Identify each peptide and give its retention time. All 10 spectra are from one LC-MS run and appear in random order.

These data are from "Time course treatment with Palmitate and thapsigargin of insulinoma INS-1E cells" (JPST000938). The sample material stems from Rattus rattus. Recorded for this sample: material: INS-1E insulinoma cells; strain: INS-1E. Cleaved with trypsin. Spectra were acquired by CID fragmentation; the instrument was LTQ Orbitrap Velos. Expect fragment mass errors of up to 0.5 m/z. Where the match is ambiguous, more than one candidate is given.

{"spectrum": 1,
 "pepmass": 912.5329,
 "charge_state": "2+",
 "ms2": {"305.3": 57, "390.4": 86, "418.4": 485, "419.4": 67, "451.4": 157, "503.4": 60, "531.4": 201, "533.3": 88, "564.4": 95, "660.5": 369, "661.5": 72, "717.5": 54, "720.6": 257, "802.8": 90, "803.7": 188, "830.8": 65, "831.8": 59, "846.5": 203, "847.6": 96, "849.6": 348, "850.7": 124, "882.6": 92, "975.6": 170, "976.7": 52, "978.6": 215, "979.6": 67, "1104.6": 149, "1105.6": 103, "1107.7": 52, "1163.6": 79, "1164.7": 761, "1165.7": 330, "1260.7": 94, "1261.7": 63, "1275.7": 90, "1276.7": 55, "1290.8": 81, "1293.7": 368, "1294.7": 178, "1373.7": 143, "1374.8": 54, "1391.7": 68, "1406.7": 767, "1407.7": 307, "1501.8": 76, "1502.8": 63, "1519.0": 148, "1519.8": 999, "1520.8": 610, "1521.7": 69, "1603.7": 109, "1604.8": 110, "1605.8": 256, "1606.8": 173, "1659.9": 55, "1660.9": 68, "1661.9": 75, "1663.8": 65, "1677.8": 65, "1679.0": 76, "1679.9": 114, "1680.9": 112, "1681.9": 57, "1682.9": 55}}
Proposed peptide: [iTRAQ8plex]-LLEGEEERLK[iTRAQ8plex] 99%
Fragment matches:
m/z 390.4: a1
m/z 418.4: b1
m/z 419.4: b1 M+1
m/z 451.4: y1
m/z 503.4: a2
m/z 531.4: b2
m/z 564.4: y2
m/z 660.5: b3
m/z 661.5: b3 M+1
m/z 717.5: b4
m/z 720.6: y3
m/z 846.5: b5
m/z 847.6: b5 M+1
m/z 849.6: y4
m/z 850.7: y4 M+1
m/z 975.6: b6
m/z 976.7: b6 M+1
m/z 978.6: y5
m/z 979.6: y5 M+1
m/z 1104.6: b7
m/z 1105.6: b7 M+1
m/z 1107.7: y6
m/z 1164.7: y7
m/z 1165.7: y7 M+1
m/z 1260.7: b8
m/z 1261.7: b8 M+1
m/z 1275.7: y8-H2O
m/z 1293.7: y8
m/z 1294.7: y8 M+1
m/z 1373.7: b9
m/z 1374.8: b9 M+1
m/z 1406.7: y9
m/z 1407.7: y9 M+1
tR = 43.9 min

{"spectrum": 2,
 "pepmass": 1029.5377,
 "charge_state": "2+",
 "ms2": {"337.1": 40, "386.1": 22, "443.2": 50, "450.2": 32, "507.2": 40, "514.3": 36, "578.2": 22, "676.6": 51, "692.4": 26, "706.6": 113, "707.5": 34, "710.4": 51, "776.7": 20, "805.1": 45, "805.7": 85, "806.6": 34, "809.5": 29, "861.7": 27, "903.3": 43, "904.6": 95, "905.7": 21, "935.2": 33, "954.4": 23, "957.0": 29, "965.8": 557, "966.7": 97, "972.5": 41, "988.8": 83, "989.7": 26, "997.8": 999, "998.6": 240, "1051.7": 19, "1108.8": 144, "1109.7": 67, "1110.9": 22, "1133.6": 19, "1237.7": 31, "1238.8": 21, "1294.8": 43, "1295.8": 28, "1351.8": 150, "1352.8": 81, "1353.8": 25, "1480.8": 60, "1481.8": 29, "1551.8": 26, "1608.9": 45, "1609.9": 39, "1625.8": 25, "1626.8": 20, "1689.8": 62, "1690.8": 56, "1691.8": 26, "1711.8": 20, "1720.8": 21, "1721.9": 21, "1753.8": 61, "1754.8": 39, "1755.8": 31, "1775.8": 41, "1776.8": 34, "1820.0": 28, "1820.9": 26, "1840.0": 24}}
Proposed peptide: [Acetyl]-M[Oxidation]M[Oxidation]LGAEGGEGFVVK[iTRAQ8plex]VR 99%
Fragment matches:
m/z 337.1: b2
m/z 450.2: b3
m/z 507.2: b4
m/z 578.2: b5
m/z 706.6: y3
m/z 707.5: y3 M+1
m/z 805.1: y13++
m/z 805.7: y4
m/z 806.6: y4 M+1
m/z 861.7: y14++
m/z 904.6: y5
m/z 905.7: y5 M+1
m/z 935.2: y15++
m/z 1051.7: y6
m/z 1108.8: y7
m/z 1109.7: y7 M+1
m/z 1237.7: y8
m/z 1238.8: y8 M+1
m/z 1294.8: y9
m/z 1295.8: y9 M+1
m/z 1351.8: y10
m/z 1352.8: y10 M+1
m/z 1480.8: y11
m/z 1481.8: y11 M+1
m/z 1551.8: y12
m/z 1608.9: y13
m/z 1609.9: y13 M+1
tR = 47.1 min

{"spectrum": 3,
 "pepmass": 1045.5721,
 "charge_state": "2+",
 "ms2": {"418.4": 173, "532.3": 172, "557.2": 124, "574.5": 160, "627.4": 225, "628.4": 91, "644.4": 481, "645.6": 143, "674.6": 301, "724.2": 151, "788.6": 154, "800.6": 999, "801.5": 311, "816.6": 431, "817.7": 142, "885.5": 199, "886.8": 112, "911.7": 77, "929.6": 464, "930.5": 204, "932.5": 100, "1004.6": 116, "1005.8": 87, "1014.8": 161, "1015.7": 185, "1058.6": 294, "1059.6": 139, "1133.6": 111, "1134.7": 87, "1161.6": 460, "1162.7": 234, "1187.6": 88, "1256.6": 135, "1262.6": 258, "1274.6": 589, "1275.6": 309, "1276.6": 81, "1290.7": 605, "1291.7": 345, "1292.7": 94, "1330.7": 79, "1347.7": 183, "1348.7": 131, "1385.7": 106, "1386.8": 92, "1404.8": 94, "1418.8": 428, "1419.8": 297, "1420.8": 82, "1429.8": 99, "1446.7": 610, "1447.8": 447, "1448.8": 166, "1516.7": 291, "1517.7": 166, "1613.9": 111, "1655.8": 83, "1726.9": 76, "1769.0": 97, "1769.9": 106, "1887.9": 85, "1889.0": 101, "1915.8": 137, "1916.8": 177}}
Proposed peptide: [iTRAQ8plex]-IRLESEEEGVPSTAIR 99%
Fragment matches:
m/z 418.4: b1
m/z 574.5: b2
m/z 627.4: y6-NH3
m/z 628.4: y6-NH3 M+1
m/z 644.4: y6
m/z 645.6: y6 M+1
m/z 674.6: b9++
m/z 788.6: a4
m/z 800.6: y8
m/z 801.5: y8 M+1
m/z 816.6: b4
m/z 817.7: b4 M+1
m/z 885.5: b5-H2O
m/z 911.7: y9-H2O
m/z 929.6: y9
m/z 930.5: y9 M+1
m/z 1004.6: a6
m/z 1015.7: b6-NH3
m/z 1058.6: y10
m/z 1059.6: y10 M+1
m/z 1133.6: a7
m/z 1161.6: b7
m/z 1162.7: b7 M+1
m/z 1187.6: y11
m/z 1256.6: y12-H2O
m/z 1274.6: y12
m/z 1275.6: y12 M+1
m/z 1290.7: b8
m/z 1291.7: b8 M+1
m/z 1330.7: b9-NH3
m/z 1347.7: b9
m/z 1348.7: b9 M+1
m/z 1385.7: y13-H2O
m/z 1386.8: y13-H2O M+1
m/z 1429.8: b10-NH3
m/z 1446.7: b10
m/z 1447.8: b10 M+1
m/z 1516.7: y14
m/z 1517.7: y14 M+1
m/z 1613.9: b12-NH3
m/z 1655.8: y15-NH3
tR = 41.7 min

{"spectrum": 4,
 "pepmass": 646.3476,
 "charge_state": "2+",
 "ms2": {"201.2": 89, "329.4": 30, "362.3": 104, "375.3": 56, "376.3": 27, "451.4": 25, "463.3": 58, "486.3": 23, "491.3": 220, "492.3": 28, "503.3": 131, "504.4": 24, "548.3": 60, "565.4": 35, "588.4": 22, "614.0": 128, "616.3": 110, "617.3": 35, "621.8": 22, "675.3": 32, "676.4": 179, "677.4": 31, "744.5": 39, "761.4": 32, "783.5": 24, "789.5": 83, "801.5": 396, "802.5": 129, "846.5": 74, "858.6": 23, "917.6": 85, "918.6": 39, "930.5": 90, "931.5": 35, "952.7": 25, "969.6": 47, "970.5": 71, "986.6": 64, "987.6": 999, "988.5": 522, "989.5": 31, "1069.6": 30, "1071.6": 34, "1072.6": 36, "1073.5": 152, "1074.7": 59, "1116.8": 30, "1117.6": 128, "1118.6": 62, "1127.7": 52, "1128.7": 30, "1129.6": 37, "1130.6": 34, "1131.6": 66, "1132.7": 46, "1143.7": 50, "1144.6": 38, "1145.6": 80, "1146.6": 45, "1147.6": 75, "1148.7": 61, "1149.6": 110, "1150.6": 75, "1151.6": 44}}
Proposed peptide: [iTRAQ8plex]-GEGQLGAAER 99%
Fragment matches:
m/z 362.3: b1
m/z 375.3: y3
m/z 463.3: a2
m/z 486.3: y5-NH3
m/z 491.3: b2
m/z 492.3: b2 M+1
m/z 503.3: y5
m/z 504.4: y5 M+1
m/z 548.3: b3
m/z 616.3: y6
m/z 617.3: y6 M+1
m/z 676.4: b4
m/z 677.4: b4 M+1
m/z 744.5: y7
m/z 783.5: y8-H2O
m/z 789.5: b5
m/z 801.5: y8
m/z 802.5: y8 M+1
m/z 846.5: b6
m/z 917.6: b7
m/z 918.6: b7 M+1
m/z 930.5: y9
m/z 931.5: y9 M+1
m/z 970.5: b8-H2O
m/z 1117.6: b9
m/z 1118.6: b9 M+1
tR = 13.7 min

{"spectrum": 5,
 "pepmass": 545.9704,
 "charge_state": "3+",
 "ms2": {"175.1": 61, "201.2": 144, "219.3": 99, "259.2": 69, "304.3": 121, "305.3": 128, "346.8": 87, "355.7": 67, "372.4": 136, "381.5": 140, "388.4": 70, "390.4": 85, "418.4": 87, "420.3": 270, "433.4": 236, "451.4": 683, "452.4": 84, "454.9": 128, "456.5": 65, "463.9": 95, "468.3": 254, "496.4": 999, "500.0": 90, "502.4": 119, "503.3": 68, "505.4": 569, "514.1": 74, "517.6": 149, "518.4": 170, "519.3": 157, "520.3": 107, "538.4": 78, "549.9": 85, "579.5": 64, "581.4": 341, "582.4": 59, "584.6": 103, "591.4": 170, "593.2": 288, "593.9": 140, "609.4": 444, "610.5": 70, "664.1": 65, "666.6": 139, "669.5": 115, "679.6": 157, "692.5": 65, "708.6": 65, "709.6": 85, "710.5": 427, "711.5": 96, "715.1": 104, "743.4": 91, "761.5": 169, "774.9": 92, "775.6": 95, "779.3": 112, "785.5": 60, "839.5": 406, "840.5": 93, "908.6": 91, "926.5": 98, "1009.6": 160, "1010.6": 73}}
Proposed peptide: [iTRAQ8plex]-YIEESTASK[iTRAQ8plex] 99%
Fragment matches:
m/z 305.3: y3++
m/z 420.3: b4++
m/z 433.4: y1-H2O
m/z 451.4: y1
m/z 452.4: y1 M+1
m/z 454.9: b5-H2O++ or y6-H2O++
m/z 463.9: y6++ or b5++
m/z 468.3: b1
m/z 505.4: b6-H2O++
m/z 538.4: y2
m/z 549.9: b7++
m/z 581.4: b2
m/z 582.4: b2 M+1
m/z 584.6: b8-H2O++ or y8++
m/z 591.4: y3-H2O
m/z 609.4: y3
m/z 610.5: y3 M+1
m/z 710.5: y4 or b3
m/z 839.5: b4
m/z 840.5: b4 M+1
m/z 908.6: y6-H2O or b5-H2O
m/z 926.5: y6 or b5
m/z 1009.6: b6-H2O
m/z 1010.6: b6-H2O M+1
tR = 32.8 min

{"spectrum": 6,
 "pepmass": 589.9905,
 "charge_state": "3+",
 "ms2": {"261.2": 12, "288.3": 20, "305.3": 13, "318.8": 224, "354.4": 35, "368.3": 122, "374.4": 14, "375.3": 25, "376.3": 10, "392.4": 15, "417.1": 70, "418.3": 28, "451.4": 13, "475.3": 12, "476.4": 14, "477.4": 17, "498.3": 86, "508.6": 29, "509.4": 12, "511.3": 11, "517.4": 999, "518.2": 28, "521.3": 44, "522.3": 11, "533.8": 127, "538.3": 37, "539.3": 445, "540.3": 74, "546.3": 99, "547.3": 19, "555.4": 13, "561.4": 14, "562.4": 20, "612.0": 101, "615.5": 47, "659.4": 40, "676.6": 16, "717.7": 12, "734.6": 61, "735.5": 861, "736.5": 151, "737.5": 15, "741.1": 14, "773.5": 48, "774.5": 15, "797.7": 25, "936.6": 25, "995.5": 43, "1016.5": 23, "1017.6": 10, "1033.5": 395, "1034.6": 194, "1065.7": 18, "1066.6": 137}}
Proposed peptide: [iTRAQ8plex]-SFPVPYNLEELR 99%
Fragment matches:
m/z 318.8: b3++
m/z 368.3: b4++
m/z 498.3: b6++
m/z 517.4: y8++
m/z 521.3: b2-H2O
m/z 522.3: b2-H2O M+1
m/z 539.3: b2
m/z 540.3: b2 M+1
m/z 546.3: y4
m/z 547.3: y4 M+1
m/z 612.0: b8++
m/z 615.5: y10++
m/z 659.4: y5
m/z 735.5: b4
m/z 736.5: b4 M+1
m/z 773.5: y6
m/z 774.5: y6 M+1
m/z 797.7: b11++
m/z 936.6: y7
m/z 995.5: b6
m/z 1016.5: y8-NH3
m/z 1017.6: y8-NH3 M+1
m/z 1033.5: y8
m/z 1034.6: y8 M+1
tR = 55.7 min

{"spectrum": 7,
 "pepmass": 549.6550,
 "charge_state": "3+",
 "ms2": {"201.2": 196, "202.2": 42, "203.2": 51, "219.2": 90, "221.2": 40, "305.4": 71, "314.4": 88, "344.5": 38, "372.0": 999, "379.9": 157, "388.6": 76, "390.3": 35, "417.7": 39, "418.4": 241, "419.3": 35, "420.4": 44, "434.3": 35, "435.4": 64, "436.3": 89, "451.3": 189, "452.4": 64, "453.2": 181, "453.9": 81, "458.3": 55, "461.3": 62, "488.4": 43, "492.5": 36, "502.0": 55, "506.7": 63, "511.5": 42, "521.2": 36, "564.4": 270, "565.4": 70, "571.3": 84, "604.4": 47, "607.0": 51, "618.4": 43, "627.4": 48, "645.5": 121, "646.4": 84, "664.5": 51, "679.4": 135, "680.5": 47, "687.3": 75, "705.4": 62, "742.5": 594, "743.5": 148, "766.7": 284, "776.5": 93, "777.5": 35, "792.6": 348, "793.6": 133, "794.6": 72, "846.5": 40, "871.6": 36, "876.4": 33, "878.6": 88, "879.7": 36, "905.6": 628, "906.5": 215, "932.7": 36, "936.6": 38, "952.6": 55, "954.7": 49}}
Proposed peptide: [iTRAQ8plex]-IEASAEPPK[iTRAQ8plex]P 99%
Fragment matches:
m/z 372.0: y4++
m/z 379.9: b5-H2O++
m/z 390.3: a1
m/z 418.4: b1
m/z 419.3: b1 M+1
m/z 436.3: y5++
m/z 453.2: b6++
m/z 502.0: b7++
m/z 618.4: b3
m/z 645.5: y3
m/z 705.4: b4
m/z 742.5: y4
m/z 743.5: y4 M+1
m/z 766.7: b9++
m/z 776.5: b5
m/z 777.5: b5 M+1
m/z 871.6: y5
m/z 905.6: b6
m/z 906.5: b6 M+1
tR = 36.5 min

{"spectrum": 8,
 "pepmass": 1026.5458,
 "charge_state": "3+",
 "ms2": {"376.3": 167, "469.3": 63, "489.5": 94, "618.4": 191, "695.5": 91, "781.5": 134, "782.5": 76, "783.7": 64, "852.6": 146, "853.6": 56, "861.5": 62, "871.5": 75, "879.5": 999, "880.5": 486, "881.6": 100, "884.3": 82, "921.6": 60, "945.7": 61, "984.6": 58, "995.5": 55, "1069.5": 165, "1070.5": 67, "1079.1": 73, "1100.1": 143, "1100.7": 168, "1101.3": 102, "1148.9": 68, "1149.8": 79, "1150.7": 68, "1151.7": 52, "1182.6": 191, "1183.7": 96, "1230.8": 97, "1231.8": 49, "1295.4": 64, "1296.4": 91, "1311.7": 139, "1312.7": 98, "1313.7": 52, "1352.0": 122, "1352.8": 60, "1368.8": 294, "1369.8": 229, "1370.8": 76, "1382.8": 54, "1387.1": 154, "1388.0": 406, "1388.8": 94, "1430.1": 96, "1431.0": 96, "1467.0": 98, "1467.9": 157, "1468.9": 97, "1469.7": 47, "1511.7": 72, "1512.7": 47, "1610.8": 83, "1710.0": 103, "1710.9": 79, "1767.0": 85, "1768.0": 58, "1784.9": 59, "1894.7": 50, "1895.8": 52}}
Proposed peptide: [iTRAQ8plex]-ALEYAC[Carbamidomethyl]GIEAEVVGK[iTRAQ8plex]PSPEFFR 99%
Fragment matches:
m/z 376.3: b1
m/z 469.3: y3
m/z 489.5: b2
m/z 618.4: b3
m/z 695.5: y5
m/z 781.5: b4
m/z 852.6: b5
m/z 853.6: b5 M+1
m/z 861.5: y7-H2O
m/z 879.5: y7
m/z 880.5: y7 M+1
m/z 884.3: y13++ or b14++
m/z 984.6: a6
m/z 1069.5: b7
m/z 1070.5: b7 M+1
m/z 1100.1: b15++
m/z 1148.9: b16++
m/z 1182.6: b8
m/z 1183.7: b8 M+1
m/z 1230.8: y19++
m/z 1295.4: y20++
m/z 1296.4: b19-H2O++
m/z 1311.7: b9
m/z 1312.7: b9 M+1
m/z 1352.0: y21++
m/z 1368.8: y9
m/z 1369.8: y9 M+1
m/z 1382.8: b10
m/z 1467.9: y10
m/z 1468.9: y10 M+1
m/z 1511.7: b11
m/z 1512.7: b11 M+1
m/z 1610.8: b12
m/z 1710.0: b13
m/z 1710.9: b13 M+1
m/z 1767.0: y13 or b14
tR = 61.1 min

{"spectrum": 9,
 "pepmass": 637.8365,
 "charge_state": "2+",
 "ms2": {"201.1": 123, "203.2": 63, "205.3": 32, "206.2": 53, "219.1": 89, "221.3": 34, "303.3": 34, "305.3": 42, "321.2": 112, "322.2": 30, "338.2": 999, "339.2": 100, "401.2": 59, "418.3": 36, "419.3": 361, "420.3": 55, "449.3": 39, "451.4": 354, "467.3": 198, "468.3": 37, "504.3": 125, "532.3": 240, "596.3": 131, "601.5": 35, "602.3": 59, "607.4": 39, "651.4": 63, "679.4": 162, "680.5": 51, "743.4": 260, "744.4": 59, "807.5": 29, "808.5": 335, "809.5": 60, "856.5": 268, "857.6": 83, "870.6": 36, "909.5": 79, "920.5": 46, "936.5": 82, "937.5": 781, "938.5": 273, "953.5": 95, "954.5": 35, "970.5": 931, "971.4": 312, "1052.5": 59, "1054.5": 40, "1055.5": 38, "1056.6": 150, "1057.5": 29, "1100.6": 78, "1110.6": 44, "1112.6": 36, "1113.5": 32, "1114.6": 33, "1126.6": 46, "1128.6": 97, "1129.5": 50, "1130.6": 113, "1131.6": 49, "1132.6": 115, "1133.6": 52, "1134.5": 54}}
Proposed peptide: [iTRAQ8plex]-NLFEEYR 99%
Fragment matches:
m/z 321.2: y2-NH3
m/z 338.2: y2
m/z 419.3: b1
m/z 420.3: b1 M+1
m/z 449.3: y3-H2O
m/z 467.3: y3
m/z 468.3: y3 M+1
m/z 504.3: a2
m/z 532.3: b2
m/z 596.3: y4
m/z 651.4: a3
m/z 679.4: b3
m/z 680.5: b3 M+1
m/z 743.4: y5
m/z 744.4: y5 M+1
m/z 808.5: b4
m/z 809.5: b4 M+1
m/z 856.5: y6
m/z 857.6: y6 M+1
m/z 920.5: b5-NH3
m/z 937.5: b5
m/z 938.5: b5 M+1
m/z 1100.6: b6
tR = 44.5 min

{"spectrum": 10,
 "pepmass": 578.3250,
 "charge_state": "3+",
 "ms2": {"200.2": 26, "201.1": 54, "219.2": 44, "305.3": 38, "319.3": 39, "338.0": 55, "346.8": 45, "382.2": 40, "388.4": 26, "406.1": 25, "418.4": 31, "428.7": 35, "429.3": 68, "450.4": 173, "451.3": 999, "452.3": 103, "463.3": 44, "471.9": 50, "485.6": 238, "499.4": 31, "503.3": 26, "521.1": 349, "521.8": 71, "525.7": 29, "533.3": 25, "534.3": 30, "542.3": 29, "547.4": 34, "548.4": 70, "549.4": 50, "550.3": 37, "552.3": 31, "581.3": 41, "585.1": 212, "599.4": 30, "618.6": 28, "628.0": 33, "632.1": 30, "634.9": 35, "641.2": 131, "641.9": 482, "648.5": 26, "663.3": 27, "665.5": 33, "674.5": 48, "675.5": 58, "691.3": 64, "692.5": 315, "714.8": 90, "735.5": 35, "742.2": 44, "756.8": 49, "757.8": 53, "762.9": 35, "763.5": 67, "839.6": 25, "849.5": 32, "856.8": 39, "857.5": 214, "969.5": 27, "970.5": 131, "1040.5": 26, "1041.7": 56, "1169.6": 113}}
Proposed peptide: [iTRAQ8plex]-FEEM[Oxidation]IAQIK[iTRAQ8plex] 90%
Fragment matches:
m/z 429.3: b4++
m/z 451.3: y1
m/z 485.6: b5++
m/z 521.1: b6++
m/z 581.3: b2
m/z 585.1: b7++
m/z 641.2: y8++
m/z 674.5: y3-H2O
m/z 692.5: y3
m/z 763.5: y4
m/z 857.5: b4
m/z 970.5: b5
m/z 1041.7: b6
m/z 1169.6: b7
tR = 48.7 min